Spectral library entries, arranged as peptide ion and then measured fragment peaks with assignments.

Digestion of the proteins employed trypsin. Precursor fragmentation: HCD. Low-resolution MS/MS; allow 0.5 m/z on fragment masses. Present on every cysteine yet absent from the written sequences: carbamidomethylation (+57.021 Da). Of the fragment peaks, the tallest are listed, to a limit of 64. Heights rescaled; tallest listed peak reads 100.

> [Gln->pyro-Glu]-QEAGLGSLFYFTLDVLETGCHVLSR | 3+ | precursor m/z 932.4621
* 175.10/11% y1+
* 215.09/10%
* 240.20/23%
* 241.01/12%
* 249.12/8%
* 258.14/7%
* 261.14/9%
* 262.12/9%
* 283.15/22%
* 284.21/18%
* 311.14/20%
* 312.13/75% b3+
* 313.08/13%
* 330.14/16%
* 341.28/12% a4+
* 348.19/8%
* 369.14/100% b4+
* 370.14/17% b4+ isotope
* 375.21/20% y3+
* 376.19/23%
* 377.24/12%
* 394.21/11%
* 412.26/10%
* 436.19/7%
* 437.26/8%
* 454.26/33%
* 455.22/14%
* 474.35/11% y4+
* 477.30/11%
* 482.21/30% b5+
* 483.17/7% b5+ isotope
* 539.30/22% b6+
* 540.26/13%
* 576.32/7%
* 586.30/8% y10++
* 608.28/22% b7-H2O+
* 609.39/8%
* 611.41/17% y5+
* 721.37/8% b8-H2O+
* 771.50/8% y6+
* 800.48/8% y14++
* 828.49/38% y7+
* 829.54/17% y7+ isotope
* 929.56/59% y8+
* 1040.60/7% y9-H2O+
* 1058.59/73% y9+
* 1059.61/43% y9+ isotope
* 1060.59/13%
* 1171.71/71% y10+
* 1172.67/43% y10+ isotope
* 1173.66/17%
* 1270.81/25% y11+
* 1271.79/22% y11+ isotope
* 1385.85/38% y12+
* 1386.83/27% y12+ isotope
* 1387.69/10%
* 1498.96/21% y13+
* 1499.87/32%
* 1500.90/9%
* 1599.96/38% y14+
* 1600.99/35% y14+ isotope
* 1601.96/9%
* 1747.04/12% y15+
* 1748.02/15% y15+ isotope
Chance of being right: 99%

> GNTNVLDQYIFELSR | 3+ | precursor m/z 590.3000
* 136.11/54% imm Y
* 137.09/6%
* 155.00/4%
* 158.19/4% y1-NH3+
* 172.09/7% b2+
* 175.12/13% y1+
* 182.09/3%
* 186.10/4%
* 210.15/3%
* 214.13/4%
* 216.05/10%
* 227.15/6%
* 229.16/3%
* 233.13/5%
* 244.06/11%
* 245.10/12% a3+ or y2-NH3+
* 246.11/4%
* 249.19/12%
* 261.11/4%
* 262.12/10% y2+
* 273.10/3% b3+
* 277.13/16%
* 315.17/3%
* 340.21/3%
* 341.20/3%
* 357.25/8% y3-H2O+
* 358.26/8%
* 362.16/3%
* 370.18/3% b4-NH3+
* 375.25/21% y3+
* 376.18/6% y3+ isotope
* 390.20/8%
* 407.17/4%
* 424.18/3%
* 441.21/4%
* 451.29/5%
* 452.09/3%
* 468.25/5% b5-H2O+
* 469.18/8% b5-NH3+
* 486.28/10% b5+
* 487.21/6%
* 504.31/32% y4+
* 505.34/11% y4+ isotope
* 520.24/4%
* 537.07/10%
* 538.27/5%
* 633.36/5%
* 634.34/4%
* 651.44/100% y5+
* 652.40/38% y5+ isotope
* 653.32/5%
* 679.40/3%
* 764.50/23% y6+
* 765.52/10% y6+ isotope
* 807.41/3%
* 808.54/4%
* 824.50/4%
* 825.52/4%
* 842.54/6% b8+
* 927.58/15% y7+
* 928.60/11% y7+ isotope
* 1038.64/4%
* 1055.70/4% y8+
* 1171.64/3%
Chance of being right: 99%

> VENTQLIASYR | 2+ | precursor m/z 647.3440
* 115.06/6%
* 127.13/5%
* 129.15/100%
* 130.13/13%
* 133.07/4%
* 134.99/4%
* 136.10/9% imm Y
* 147.16/9%
* 155.07/12%
* 160.03/5%
* 166.15/4%
* 175.16/6% y1+
* 176.06/4%
* 178.06/47%
* 179.04/5%
* 180.02/6%
* 183.14/6%
* 187.09/6%
* 197.12/4%
* 199.16/4%
* 200.17/6%
* 201.14/13% a2+
* 207.11/5%
* 210.04/26%
* 211.04/5%
* 212.08/10%
* 223.15/4%
* 226.14/12%
* 227.14/5%
* 229.07/7% b2+
* 235.14/12%
* 241.06/5%
* 244.10/6%
* 251.13/4%
* 261.14/4%
* 283.21/4%
* 284.18/11%
* 318.20/11%
* 327.16/5%
* 343.25/5% b3+
* 359.25/4%
* 416.15/4%
* 420.19/4%
* 425.22/4% y3+
* 426.24/4%
* 433.29/13%
* 496.31/14% y4+
* 497.32/6% y4+ isotope
* 516.41/4%
* 599.45/11%
* 601.30/4%
* 603.39/5%
* 609.40/18% y5+
* 610.37/4% y5+ isotope
* 631.35/4%
* 679.31/5%
* 722.51/19% y6+
* 723.49/5% y6+ isotope
* 754.42/5%
* 850.51/8% y7+
* 951.65/10% y8+
* 952.64/4% y8+ isotope
* 1065.65/9% y9+
* 1066.64/4% y9+ isotope
Chance of being right: 99%

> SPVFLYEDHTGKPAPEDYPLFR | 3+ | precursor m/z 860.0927
* 157.09/28% a2+ or y1-H2O+
* 169.15/15%
* 175.15/9% y1+
* 185.13/31% b2+
* 186.05/5%
* 197.17/11%
* 239.11/7%
* 247.11/5%
* 253.06/6%
* 266.19/12% b3-H2O+
* 284.18/29% b3+
* 285.23/5%
* 342.11/6%
* 344.19/10%
* 403.33/10% a4+
* 406.23/5%
* 424.21/6%
* 431.26/14% b4+
* 516.39/5% a5+
* 517.32/6%
* 518.72/9%
* 519.21/5%
* 532.37/14% y4+
* 533.39/7%
* 539.30/7%
* 544.35/6% b5+
* 545.26/5%
* 695.46/72% y5+
* 696.41/29% y5+ isotope
* 759.42/5%
* 805.42/8%
* 810.51/16% y6+
* 811.51/7%
* 813.47/6%
* 814.49/8% y14++
* 831.45/10% y21+++
* 832.46/5%
* 939.57/6% y7+
* 944.51/6%
* 999.57/5%
* 1018.04/5% y17++
* 1018.54/9%
* 1019.08/9%
* 1019.57/6%
* 1036.65/44% y8+
* 1037.65/28% y8+ isotope
* 1038.62/11%
* 1074.62/10% y18++
* 1075.06/6%
* 1075.67/8%
* 1091.64/6%
* 1107.65/9% y9+
* 1108.67/5% y9+ isotope
* 1148.05/6% y19++
* 1148.62/9%
* 1149.14/8%
* 1198.80/6%
* 1204.72/100% y10+
* 1205.72/80% y10+ isotope
* 1206.71/26%
* 1389.84/13% y12+
* 1390.89/9% y12+ isotope
* 1490.87/6% y13+
* 1491.84/9%
Chance of being right: 99%

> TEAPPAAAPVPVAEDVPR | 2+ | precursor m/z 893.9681
* 137.99/14%
* 144.05/11%
* 150.98/6%
* 160.06/6%
* 167.03/18%
* 168.08/6%
* 169.07/9%
* 175.08/6% y1+
* 176.03/8%
* 178.06/33%
* 179.06/13%
* 186.06/20%
* 195.06/5%
* 196.04/6%
* 197.07/17%
* 203.05/6%
* 204.06/14%
* 210.01/17%
* 211.09/7%
* 212.07/9%
* 215.00/7%
* 221.06/12%
* 231.05/8% b2+
* 232.07/7%
* 240.12/11%
* 246.16/5%
* 259.99/15%
* 262.05/7%
* 266.18/14%
* 272.11/9%
* 274.15/38% a3+
* 278.09/8%
* 290.06/10%
* 292.12/8%
* 309.11/6%
* 311.15/9%
* 337.19/14%
* 338.05/5%
* 371.31/19% y3+
* 380.26/8%
* 381.13/6%
* 408.26/20%
* 460.26/12%
* 743.49/34% y15++
* 744.07/23%
* 860.60/11%
* 882.60/24% y8+
* 883.53/9% y8+ isotope
* 888.62/19%
* 995.56/8%
* 1004.54/6%
* 1078.72/100% y10+
* 1079.74/42% y10+ isotope
* 1117.61/6%
* 1149.71/26% y11+
* 1150.61/7% y11+ isotope
* 1205.76/5%
* 1220.77/12% y12+
* 1221.77/8% y12+ isotope
* 1291.81/8% y13+
* 1329.87/32%
* 1330.79/6%
* 1388.89/35% y14+
* 1389.86/15% y14+ isotope
Chance of being right: 99%